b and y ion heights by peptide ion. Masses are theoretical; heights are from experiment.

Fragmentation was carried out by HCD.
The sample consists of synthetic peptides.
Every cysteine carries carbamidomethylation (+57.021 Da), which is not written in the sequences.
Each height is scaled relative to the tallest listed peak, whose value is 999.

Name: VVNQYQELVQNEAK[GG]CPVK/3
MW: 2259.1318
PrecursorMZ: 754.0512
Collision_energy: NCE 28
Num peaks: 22
147.113 450 y1+
199.144 769 b2+
313.187 280 b3+
343.234 569 y3+
441.246 160 b4+
503.265 569 y4+
594.296 150 y9++
604.309 150 b5+
700.372 200 y11++
745.403 819 y5+
816.440 689 y6+
861.410 310 b7+
910.454 729 y14++
945.482 569 y7+
959.460 190 b15++
974.494 549 b8+
1031.505 749 y16++
1059.525 999 y8+
1073.563 160 b9+
1187.584 899 y9+
1286.652 490 y10+
1399.736 280 y11+

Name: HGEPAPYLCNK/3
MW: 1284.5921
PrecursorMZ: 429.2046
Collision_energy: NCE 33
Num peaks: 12
147.113 130 y1+
195.088 260 b2+
261.156 170 y2+
324.130 999 b3+
349.171 20 y5++
397.697 290 y6++
421.183 609 b4+
492.220 609 b5+
534.270 370 y4+
697.334 589 y5+
752.336 30 b7+
794.387 260 y6+

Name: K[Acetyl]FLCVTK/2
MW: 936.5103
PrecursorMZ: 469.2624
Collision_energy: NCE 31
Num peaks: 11
147.113 220 y1+
248.160 370 y2+
318.181 310 b2+
347.229 160 y3+
396.210 30 b6++
431.265 160 b3+
507.260 370 y4+
591.296 70 b4+
620.344 999 y5+
690.364 20 b5+
767.412 649 y6+